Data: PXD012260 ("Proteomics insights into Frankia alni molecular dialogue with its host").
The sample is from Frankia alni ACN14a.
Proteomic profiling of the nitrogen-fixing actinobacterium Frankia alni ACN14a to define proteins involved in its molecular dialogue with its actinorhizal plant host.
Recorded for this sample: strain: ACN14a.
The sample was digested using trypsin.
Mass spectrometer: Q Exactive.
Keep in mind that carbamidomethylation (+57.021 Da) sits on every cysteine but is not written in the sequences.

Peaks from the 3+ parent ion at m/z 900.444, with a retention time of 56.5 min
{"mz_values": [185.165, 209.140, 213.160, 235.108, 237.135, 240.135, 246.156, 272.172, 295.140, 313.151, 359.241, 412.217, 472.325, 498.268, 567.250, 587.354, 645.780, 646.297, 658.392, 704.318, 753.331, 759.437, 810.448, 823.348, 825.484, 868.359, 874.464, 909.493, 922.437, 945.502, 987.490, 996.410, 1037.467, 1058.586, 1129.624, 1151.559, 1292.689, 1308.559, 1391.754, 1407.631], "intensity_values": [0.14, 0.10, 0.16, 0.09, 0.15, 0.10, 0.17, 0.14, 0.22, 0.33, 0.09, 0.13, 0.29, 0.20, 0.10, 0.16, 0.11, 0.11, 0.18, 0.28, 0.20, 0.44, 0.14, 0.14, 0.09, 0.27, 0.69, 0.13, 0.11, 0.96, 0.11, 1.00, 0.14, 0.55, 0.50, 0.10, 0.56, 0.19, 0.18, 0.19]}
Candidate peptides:
  HVADSGWDQPSQVYALADTADLLAR (confidence 0.99)
PTMs: none | Theoretical neutral mass: 2698.2987 Da | Intensity explained: 82% | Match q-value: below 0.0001 | Source protein: Uncharacterized protein (FRAAL6028, Q0RD22)
Fragment matches:
246.156	y2 +AR
359.241	y3 +L
472.325	y4 +L
587.354	y5 +D
658.392	y6 +A
759.437	y7 +T
874.464	y8 +D
945.502	y9 +A
1058.586	y10 +L
1129.624	y11 +A
1292.689	y12 +Y
1391.754	y13 +V
237.135	b2 +HV
567.250	b6
753.331	b7 +W
868.359	b8 +D
996.410	b9 +Q
1308.559	b12 +PSQ
1407.631	b13 +V
704.318	b13(2+)
645.780	b12-H2O(2+)
209.140	a2
235.108	YA internal
295.140	QPS-H2O internal
313.151	QPS internal
412.217	PSQV internal